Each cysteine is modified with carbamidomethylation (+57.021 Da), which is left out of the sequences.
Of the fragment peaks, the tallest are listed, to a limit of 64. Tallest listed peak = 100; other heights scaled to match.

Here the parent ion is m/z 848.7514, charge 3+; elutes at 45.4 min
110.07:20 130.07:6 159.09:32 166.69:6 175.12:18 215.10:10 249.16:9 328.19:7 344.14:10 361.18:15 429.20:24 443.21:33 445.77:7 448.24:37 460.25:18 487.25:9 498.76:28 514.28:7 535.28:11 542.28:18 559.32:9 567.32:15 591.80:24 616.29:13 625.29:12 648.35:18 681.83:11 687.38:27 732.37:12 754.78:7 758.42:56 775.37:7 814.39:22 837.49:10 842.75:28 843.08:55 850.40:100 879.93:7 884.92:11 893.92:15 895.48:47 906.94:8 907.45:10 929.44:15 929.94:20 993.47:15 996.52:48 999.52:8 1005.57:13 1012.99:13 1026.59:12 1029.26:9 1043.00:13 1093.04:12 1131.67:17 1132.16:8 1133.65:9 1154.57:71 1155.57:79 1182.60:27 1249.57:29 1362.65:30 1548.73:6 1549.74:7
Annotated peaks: 175.12 -> y(1) +R; 361.18 -> y(3) +GE; 460.25 -> y(4) +V; 559.32 -> y(5) +V; 687.38 -> y(6) +Q; 758.42 -> y(7) +A; 895.48 -> y(8) +H; 448.24 -> y(8) 2+; 996.52 -> y(9) +T; 498.76 -> y(9) 2+; 1182.60 -> y(10) +W; 591.80 -> y(10) 2+; 648.35 -> y(11) 2+ +L; 906.94 -> y(16) 2+; 1012.99 -> y(18) 2+ +PD; 732.37 -> b(6); 1249.57 -> b(11); 625.29 -> b(11) 2+; 1362.65 -> b(12) +L; 681.83 -> b(12) 2+; 1548.73 -> b(13) +W; 893.92 -> b(15) 2+ +TH; 929.44 -> b(16) 2+ +A; 993.47 -> b(17) 2+ +Q; 1043.00 -> b(18) 2+ +V; 616.29 -> b(11)-H2O 2+; 884.92 -> b(15)-H2O 2+; 249.16 -> a(2); 842.75 -> precursor-H2O 3+; 843.08 -> precursor-NH3 3+; 110.07 -> immonium H; 159.09 -> immonium W; 907.45 -> y(16) 2+ M+1; 929.94 -> b(16) 2+ M+1; 1549.74 -> b(13) M+1
Assignment: IYSRPDDSVSELWTHAQVVGER (99%)
Modifications: none | Chemical formula: C111H170N32O37 | Species: Homo sapiens | Observed mass: 2543.232 Da | Stretches of unproven order: I1-R4, P5-D6, D7-E11, G20-E21

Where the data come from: Organism: Homo sapiens. The sample: clinical group: histologically normal; time: adult; material: retina; extract: SDS-PAGE gel protein fractionation; method: gel fractionation, LTQ Orbitrap Velos; fraction: 02. Protease: trypsin. The technique used to fragment the peptides was HCD.